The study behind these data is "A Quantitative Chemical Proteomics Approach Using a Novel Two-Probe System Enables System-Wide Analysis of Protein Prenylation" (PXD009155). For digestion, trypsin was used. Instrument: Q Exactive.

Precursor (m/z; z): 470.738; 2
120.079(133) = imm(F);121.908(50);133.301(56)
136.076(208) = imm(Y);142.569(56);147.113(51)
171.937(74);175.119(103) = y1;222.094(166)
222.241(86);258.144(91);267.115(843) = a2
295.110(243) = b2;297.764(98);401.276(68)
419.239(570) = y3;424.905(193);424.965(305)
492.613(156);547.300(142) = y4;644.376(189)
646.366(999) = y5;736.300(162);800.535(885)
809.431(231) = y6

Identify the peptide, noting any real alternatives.
MYVQPFR
Match confidence: 99%

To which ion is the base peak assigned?
Identity of m/z 646.366: y5 - the last 5 residues (VQPFR), charge 1+.

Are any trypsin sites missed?
There are none.

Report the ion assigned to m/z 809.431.
The identity of the m/z 809.431 peak is y6: the last 6 residues (YVQPFR), charge 1+.